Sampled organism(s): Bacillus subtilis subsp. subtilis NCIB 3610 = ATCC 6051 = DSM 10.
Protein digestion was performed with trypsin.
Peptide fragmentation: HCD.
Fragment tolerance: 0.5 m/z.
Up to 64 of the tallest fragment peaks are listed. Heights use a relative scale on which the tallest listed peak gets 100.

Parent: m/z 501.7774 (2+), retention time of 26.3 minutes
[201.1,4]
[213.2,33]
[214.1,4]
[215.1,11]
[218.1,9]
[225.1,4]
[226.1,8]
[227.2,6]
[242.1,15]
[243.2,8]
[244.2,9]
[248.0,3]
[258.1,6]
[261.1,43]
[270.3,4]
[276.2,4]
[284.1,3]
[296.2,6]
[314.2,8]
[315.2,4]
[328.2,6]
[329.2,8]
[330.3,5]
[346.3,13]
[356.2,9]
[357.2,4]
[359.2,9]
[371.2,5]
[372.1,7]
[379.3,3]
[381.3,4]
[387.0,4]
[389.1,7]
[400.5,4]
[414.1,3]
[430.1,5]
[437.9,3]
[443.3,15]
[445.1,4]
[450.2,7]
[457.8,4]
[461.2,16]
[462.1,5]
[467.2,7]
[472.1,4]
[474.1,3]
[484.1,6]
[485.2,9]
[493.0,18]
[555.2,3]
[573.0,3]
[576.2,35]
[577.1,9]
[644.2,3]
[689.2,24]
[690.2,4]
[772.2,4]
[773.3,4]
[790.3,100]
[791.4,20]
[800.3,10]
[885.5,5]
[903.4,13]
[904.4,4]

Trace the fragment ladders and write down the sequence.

From precursor m/z 501.7774 and charge 2+, the neutral mass comes to 1001.540 Da.

We read the y series from the C-terminus, starting from water plus a proton (19.018):
y2 218.1: +199.1 = a mass that would fit A + K/Q
y3 346.3: +128.2 = K/Q
y4 461.2: +114.9 = D
y5 576.2: +115.0 = D
y6 689.2: +113.0 = L/I
y7 790.3: +101.1 = T
y8 903.4: +113.1 = L/I
Whole peptide (MH+) minus the last y ion: 99.1 = V

Series: b; read from: N-terminus; start: a proton (1.007):
b2 213.2: +212.2 = a mass that would fit D + P, or L/I + V
b3 314.2: +101.0 = T

Sequence with mass gaps: VLTLDD(K/Q)[199.1]. L stands for leucine or isoleucine, which have the same mass.

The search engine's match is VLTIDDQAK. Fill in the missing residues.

Gap 199.1 -> AK (199.132)
Its calculated mass is 1001.539 Da, and the precursor gives 1001.540.

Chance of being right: 0.99
Peak annotations: y2 +AK = 218.1; y3 +Q = 346.3; y4 +D = 461.2; y5 +D = 576.2; y6 +I = 689.2; y7 +T = 790.3; y8 +L = 903.4; b2 +VL = 213.2; b3 +T = 314.2; y2-NH3 = 201.1; y3-H2O = 328.2; y3-NH3 = 329.2; y8-H2O = 885.5; b3-H2O = 296.2; y8-H2O++ or y4-H2O = 443.3; parent-H2O++ = 493.0; y4 M+1 = 462.1; y5 M+1 = 577.1; y6 M+1 = 690.2; y7 M+1 = 791.4; y8 M+1 = 904.4